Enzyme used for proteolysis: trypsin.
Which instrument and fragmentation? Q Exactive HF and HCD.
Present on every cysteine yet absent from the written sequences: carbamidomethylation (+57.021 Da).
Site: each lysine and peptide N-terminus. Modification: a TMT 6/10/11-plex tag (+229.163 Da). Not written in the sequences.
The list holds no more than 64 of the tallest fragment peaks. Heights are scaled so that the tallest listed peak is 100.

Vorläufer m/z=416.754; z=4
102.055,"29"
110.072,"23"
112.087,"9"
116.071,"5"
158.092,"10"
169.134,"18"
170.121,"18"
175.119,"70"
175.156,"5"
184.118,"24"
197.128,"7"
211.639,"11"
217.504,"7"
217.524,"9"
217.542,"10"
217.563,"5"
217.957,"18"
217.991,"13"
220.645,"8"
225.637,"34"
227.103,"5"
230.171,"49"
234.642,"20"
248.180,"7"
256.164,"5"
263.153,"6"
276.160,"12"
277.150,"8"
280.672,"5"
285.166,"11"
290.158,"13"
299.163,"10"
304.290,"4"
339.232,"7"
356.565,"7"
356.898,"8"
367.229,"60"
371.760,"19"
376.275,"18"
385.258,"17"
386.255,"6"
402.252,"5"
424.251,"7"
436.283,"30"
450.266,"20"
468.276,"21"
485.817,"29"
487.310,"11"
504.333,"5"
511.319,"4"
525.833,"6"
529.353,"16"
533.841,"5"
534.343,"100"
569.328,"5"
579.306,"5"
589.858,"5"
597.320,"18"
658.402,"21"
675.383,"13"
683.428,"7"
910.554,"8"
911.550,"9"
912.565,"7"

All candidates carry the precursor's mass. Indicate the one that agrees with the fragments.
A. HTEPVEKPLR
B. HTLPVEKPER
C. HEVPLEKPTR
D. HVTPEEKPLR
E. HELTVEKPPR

A, namely HTEPVEKPLR.

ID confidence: very high
Labelled peaks:
- y1, 175.119
- y3, 385.258
- y4²⁺, 371.760
- y4³⁺, 248.180
- y5²⁺, 436.283
- y6²⁺, 485.817
- y7²⁺, 534.343
- y7³⁺, 356.565
- b1, 367.229
- b1²⁺, 184.118
- b2, 468.276
- b2²⁺, 234.642
- b3, 597.320
- b3²⁺, 299.163
- y1-NH3, 158.092
- y7-NH3²⁺, 525.833
- y8-H2O²⁺, 589.858
- b2-H2O, 450.266
- b2-H2O²⁺, 225.637
- b3-H2O, 579.306
- b3-H2O²⁺, 290.158
- a1, 339.232
- a3, 569.328
- PV-CO internal, 169.134
- PV internal, 197.128
- EP internal, 227.103
- EK internal, 487.310
- PVEK internal, 683.428
- imm(E), 102.055
- imm(H), 110.072
- imm(R-NH3), 112.087
- tag ion, 230.171
- y7³⁺ 13C, 356.898